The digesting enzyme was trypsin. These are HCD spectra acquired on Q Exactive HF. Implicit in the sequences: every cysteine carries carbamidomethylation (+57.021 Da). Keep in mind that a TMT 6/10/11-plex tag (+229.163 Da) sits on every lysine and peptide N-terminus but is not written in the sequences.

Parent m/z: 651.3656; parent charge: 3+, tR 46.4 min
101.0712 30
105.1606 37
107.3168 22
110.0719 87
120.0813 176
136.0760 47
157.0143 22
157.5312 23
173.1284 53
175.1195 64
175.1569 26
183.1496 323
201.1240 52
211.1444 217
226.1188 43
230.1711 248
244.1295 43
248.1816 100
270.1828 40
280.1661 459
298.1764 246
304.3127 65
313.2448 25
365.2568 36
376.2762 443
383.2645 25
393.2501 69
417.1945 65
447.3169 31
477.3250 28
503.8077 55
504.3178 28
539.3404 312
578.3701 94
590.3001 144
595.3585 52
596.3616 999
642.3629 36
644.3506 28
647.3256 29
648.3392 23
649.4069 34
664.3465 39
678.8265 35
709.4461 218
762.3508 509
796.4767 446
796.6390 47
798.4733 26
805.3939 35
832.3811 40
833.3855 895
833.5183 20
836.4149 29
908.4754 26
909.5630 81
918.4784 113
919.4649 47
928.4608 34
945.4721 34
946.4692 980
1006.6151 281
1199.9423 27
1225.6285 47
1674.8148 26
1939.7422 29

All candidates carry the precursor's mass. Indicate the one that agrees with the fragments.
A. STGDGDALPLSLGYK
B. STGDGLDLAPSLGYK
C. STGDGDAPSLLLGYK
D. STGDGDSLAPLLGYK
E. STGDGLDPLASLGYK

A; STGDGDALPLSLGYK. Looking at matched b and y ions, we get 13 for A, 7 for B, 8 for C, 7 for D and 7 for E.

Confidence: almost certain, 99%
Fragment assignments: 596.3616: y3, 946.4692: b8, 833.3855: b7, 762.3508: b6, 280.1661: int. PLS-H2O, 796.4767: y5, 376.2762: y1, 183.1496: int. LP-CO, 539.3404: y2, 1006.6151: y7, 230.1711: whole tag, 298.1764: int. PLS, 709.4461: y4, 211.1444: int. LP, 590.3001: b4, 918.4784: a8, 909.5630: y6, 503.8077: y7 2+, 173.1284: int. LS-CO, 201.1240: int. LS, 1225.6285: b11-H2O, 136.0760: Y immonium, 805.3939: a7, 928.4608: b8-H2O, 647.3256: b5